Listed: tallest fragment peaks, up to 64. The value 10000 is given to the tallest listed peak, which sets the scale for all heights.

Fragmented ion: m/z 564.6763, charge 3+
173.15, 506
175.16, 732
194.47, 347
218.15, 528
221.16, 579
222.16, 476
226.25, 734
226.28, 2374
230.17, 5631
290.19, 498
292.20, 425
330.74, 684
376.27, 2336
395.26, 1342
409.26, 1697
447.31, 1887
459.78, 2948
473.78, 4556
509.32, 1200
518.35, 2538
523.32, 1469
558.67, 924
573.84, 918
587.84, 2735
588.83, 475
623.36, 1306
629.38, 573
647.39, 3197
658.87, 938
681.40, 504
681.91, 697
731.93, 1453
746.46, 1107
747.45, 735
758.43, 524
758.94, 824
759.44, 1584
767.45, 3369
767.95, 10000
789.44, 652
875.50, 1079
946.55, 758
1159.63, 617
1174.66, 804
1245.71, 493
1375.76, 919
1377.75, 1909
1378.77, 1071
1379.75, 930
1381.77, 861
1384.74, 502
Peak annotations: 376.27 is y1 +K(+229.16), 447.31 is y2 +A, 518.35 is y3 +A, 647.39 is y4 +E, 746.46 is y5 +V, 875.50 is y6 +E, 681.40 is y8 2+ +K(+229.16)E, 409.26 is b3 2+ +(+229.16)-TK(+229.16)E, 946.55 is b4 +E, 473.78 is b4 2+, 523.32 is b5 2+ +V, 1174.66 is b6 +E, 587.84 is b6 2+, 1245.71 is b7 +A, 623.36 is b7 2+, 658.87 is b8 2+ +A, 629.38 is y4-H2O, 558.67 is p-H2O 3+, 230.17 is cleaved tag
Candidates:
#1 (+229.16)-TK(+229.16)EEVEAAK(+229.16) - 99%
Modifications: a TMT 6/10/11-plex tag on the N-terminus, a TMT 6/10/11-plex tag on K2 and a TMT 6/10/11-plex tag on K9 | Backbone bonds with an ion: 7 of 8 | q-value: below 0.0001 | From protein: UBX domain-containing protein 4 (UBXN4, Q92575) | Location: 286-294 | Neutral mass: 1691.007 Da | Stretches of unproven order: K2-E3

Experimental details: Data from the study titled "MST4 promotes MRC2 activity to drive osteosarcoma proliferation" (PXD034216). Taxonomy: Homo sapiens. Recorded for this sample: strain: SaOS-2; material: osteosarcoma cells; tmt mix: MST4 overexpression and empty vector control, three replicates each. The enzyme used for digestion was trypsin. How were the spectra acquired? On Orbitrap Fusion, using HCD.